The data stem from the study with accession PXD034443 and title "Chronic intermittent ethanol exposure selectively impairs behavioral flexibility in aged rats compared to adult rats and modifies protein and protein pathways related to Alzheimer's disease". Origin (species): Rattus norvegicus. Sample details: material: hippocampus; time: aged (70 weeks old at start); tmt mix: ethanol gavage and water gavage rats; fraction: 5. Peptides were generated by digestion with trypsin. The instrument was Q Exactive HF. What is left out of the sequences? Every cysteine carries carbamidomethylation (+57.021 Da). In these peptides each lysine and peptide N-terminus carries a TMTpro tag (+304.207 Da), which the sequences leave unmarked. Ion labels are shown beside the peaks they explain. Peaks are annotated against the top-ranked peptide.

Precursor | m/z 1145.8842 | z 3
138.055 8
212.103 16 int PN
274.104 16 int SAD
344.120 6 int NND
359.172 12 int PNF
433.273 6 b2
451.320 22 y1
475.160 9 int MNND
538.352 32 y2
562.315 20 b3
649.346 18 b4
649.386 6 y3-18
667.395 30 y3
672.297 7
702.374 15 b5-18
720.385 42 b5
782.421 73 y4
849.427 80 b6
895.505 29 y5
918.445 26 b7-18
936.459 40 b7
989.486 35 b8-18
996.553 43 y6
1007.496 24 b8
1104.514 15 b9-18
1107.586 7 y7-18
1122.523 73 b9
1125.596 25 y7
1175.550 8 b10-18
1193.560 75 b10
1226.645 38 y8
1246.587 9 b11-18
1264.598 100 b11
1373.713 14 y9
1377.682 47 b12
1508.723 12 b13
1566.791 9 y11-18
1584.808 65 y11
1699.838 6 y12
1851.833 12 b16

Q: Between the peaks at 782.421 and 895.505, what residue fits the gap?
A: The spacing of 113.084 matches leucine or isoleucine (L/I), whose residue mass is 113.084.

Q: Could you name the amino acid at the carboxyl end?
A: Residue: lysine (K).

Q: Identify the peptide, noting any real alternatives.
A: GAESAESADAAIMNNDPNFTETIDESK
Reliability: 99%